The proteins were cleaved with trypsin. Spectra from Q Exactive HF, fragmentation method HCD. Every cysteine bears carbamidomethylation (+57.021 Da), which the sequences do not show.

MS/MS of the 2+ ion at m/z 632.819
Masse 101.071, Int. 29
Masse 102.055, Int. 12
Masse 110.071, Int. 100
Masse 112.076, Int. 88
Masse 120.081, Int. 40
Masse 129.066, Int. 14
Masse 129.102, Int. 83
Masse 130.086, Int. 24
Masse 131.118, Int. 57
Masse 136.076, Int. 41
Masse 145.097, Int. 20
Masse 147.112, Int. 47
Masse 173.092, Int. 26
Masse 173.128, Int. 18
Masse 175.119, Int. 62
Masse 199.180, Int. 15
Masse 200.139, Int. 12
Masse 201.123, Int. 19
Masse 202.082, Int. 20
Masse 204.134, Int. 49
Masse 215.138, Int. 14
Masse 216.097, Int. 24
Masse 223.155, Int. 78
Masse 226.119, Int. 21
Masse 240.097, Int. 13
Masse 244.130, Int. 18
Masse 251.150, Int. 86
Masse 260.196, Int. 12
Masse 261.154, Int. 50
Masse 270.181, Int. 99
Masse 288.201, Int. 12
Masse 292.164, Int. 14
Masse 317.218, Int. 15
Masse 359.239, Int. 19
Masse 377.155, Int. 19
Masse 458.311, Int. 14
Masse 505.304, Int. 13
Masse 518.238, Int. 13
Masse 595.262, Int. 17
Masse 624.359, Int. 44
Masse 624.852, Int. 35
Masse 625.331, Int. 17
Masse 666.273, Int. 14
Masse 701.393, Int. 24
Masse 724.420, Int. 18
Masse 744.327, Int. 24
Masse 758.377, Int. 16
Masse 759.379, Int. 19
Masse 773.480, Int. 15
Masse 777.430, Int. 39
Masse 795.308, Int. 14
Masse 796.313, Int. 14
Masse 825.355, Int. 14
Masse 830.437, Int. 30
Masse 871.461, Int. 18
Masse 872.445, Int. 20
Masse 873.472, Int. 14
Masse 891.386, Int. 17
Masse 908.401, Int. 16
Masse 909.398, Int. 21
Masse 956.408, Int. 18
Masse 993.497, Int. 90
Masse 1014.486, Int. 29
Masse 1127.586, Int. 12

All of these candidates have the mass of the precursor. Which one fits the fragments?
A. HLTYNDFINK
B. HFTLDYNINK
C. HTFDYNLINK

Choice A, HLTYNDFINK. Matching the b and y ions to the spectrum gives 7 for A, 4 for B and 4 for C.

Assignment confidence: 0.99
Ions assigned:
m/z 110.071: Imm-H
m/z 251.150: b2
m/z 129.102: y1-H2O
m/z 223.155: a2
m/z 261.154: y2
m/z 147.112: y1
m/z 136.076: Imm-Y
m/z 120.081: Imm-F
m/z 1014.486: y8
m/z 130.086: y1-NH3
m/z 744.327: b6
m/z 244.130: y2-NH3
m/z 891.386: b7
m/z 1127.586: y9